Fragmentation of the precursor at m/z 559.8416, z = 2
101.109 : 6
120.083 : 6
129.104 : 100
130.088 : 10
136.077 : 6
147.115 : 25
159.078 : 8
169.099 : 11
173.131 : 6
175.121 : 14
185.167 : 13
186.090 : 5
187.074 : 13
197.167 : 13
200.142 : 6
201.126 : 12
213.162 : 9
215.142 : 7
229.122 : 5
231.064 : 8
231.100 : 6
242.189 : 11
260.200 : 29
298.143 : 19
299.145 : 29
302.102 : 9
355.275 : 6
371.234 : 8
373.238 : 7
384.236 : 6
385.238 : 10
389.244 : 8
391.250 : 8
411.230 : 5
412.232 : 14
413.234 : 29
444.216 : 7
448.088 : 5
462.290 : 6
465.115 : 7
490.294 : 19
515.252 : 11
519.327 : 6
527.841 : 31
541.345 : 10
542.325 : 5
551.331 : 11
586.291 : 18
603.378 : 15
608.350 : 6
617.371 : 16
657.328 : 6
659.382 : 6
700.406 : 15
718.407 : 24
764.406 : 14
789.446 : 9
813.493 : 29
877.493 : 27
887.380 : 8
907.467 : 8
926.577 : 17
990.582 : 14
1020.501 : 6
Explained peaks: 175.121: y1; 617.371: y5; 764.406: y6; 877.493: y7; 990.582: y8; 242.189: b2; 355.275: b3; 700.406: y6-CH4SO; 813.493: y7-CH4SO; 926.577: y8-CH4SO; 101.109: a1; 527.841: parent-CH4SO++; 551.331: parent-NH3++
Rank 1: KLLM(ox)TELVR - 90%
Matched intensity: 25%
Bond coverage: 5 of 8
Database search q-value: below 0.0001
Measured neutral mass: 1117.669 Da
Residues the ladder does not order: T5-V8
Likely co-fragmented peptide: AKEDAAADDADLTELK (3+), giving 147.115: y1; 200.142: b2; 260.200: y2; 389.244: y3; 444.216: b4; 490.294: y4; 515.252: b5; 586.291: b6; 603.378: y5; 657.328: b7; 718.407: y6; 789.446: y7; 887.380: b9

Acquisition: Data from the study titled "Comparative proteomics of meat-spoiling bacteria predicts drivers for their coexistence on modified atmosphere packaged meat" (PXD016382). Sample conditions: material: bacterial cells; medium: meat simulation medium; time: exponential growth phase. The proteins underwent trypsin digestion. Instrument used: Q Exactive HF-X. Fragmentation used: HCD.